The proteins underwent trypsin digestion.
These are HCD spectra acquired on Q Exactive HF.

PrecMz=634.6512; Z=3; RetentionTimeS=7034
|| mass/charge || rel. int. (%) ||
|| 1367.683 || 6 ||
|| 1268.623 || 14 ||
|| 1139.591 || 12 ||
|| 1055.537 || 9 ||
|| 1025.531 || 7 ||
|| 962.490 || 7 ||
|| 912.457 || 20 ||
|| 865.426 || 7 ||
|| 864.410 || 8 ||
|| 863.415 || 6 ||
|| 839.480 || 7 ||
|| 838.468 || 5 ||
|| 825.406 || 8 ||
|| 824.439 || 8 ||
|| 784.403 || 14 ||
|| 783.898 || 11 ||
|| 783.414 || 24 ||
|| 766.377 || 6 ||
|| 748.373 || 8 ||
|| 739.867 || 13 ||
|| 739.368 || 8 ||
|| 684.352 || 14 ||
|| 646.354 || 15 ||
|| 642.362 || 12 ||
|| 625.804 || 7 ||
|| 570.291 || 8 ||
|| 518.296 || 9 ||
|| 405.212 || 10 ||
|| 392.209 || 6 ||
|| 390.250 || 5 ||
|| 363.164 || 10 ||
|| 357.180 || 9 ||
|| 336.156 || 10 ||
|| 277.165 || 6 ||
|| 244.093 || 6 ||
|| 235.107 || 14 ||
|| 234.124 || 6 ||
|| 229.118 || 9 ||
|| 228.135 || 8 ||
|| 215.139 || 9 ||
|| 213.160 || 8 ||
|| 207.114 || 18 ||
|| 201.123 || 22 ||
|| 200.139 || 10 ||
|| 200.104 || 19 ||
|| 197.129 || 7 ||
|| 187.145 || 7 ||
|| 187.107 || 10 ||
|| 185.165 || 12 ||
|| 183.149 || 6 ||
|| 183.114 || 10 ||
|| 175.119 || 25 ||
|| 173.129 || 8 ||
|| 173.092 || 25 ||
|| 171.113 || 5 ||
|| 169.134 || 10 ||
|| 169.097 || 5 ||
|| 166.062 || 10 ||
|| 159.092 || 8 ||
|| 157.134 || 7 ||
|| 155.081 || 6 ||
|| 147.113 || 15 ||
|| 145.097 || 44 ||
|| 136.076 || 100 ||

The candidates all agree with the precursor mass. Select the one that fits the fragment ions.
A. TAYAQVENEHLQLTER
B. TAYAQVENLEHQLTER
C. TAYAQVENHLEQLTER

The peptide is TAYAQVENLEHQLTER (B).

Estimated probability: 99%
Fragment annotation: 136.08: immonium Y, 145.10: a2, 155.08: b2-H2O, 173.09: b2, 175.12: y1, 187.15: internal LT-CO, 197.13: internal LT-H2O, 200.10: internal AQ, 200.14: internal QV-CO, 201.12: internal VE-CO, 207.11: internal AY-CO, 215.14: internal LT, 228.14: internal QV, 229.12: internal VE, 235.11: internal AY, 244.09: internal EN, 336.16: b3, 357.18: internal QVE, 363.16: internal YAQ, 392.21: y6(2+), 405.21: y3, 518.30: y4, 570.29: y9(2+), 625.80: y10-H2O(2+), 646.35: y5, 684.35: y11(2+), 739.37: y12-H2O(2+), 739.87: y12-NH3(2+), 748.37: y12(2+), 766.38: y6-NH3, 783.41: y6, 783.90: y13(2+), 784.40: y13(2+) isotope, 864.41: b15(2+), 865.43: y14(2+), 912.46: y7, 1025.53: y8, 1139.59: y9, 1268.62: y10, 1367.68: y11